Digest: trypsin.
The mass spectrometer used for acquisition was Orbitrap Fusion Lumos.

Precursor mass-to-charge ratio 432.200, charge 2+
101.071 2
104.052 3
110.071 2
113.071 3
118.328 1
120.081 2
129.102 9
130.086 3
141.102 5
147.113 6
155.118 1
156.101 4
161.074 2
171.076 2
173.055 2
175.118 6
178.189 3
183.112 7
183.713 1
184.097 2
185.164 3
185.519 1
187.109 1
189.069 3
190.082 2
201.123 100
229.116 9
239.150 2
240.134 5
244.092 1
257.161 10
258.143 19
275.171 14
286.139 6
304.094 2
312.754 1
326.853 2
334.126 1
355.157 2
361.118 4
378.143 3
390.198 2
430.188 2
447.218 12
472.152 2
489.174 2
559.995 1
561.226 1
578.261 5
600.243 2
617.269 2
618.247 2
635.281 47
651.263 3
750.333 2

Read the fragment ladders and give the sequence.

From precursor m/z 432.200 and charge 2+, the neutral mass comes to 862.385 Da.

y ladder, starting at 19.018 for water plus a proton, read from the C-terminus:
y1 147.113: +128.095 = K
y2 275.171: +128.058 = Q
y3 390.198: +115.027 = D
y4 447.218: +57.020 = G
y5 578.261: +131.043 = M
y6 635.281: +57.020 = G
Difference between MH+ and the last y ion: 228.11 = a gap that may be D + L/I, or E + V, or M + P (this step gives no order)

The b-ion series, read from the N-terminus, with a start of 1.007 (one proton):
b2 229.116: +228.109 = a gap that may be D + L/I, or E + V, or M + P (this step gives no order)
b3 286.139: +57.023 = G

Putting the steps together: {228.109}GMGDQK. This is not a full sequence.

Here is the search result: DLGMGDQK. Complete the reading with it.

Gap 228.109 -> DL (228.111)
Total: 862.385 Da calculated, 862.385 Da from the precursor.

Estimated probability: 99%
Identified fragments:
- Q immonium, 101.07
- M immonium, 104.05
- y1-H2O, 129.10
- y1-NH3, 130.09
- y1, 147.11
- internal-GM-CO, 161.07
- internal-GD, 173.06
- internal-GM, 189.07
- a2, 201.12
- b2, 229.12
- internal-DQ, 244.09
- y2-H2O, 257.16
- a3, 258.14
- y2, 275.17
- b3, 286.14
- internal-MGD, 304.09
- internal-GMGD, 361.12
- y3, 390.20
- y4-NH3, 430.19
- y4, 447.22
- y5, 578.26
- y6-H2O, 617.27
- y6-NH3, 618.25
- y6, 635.28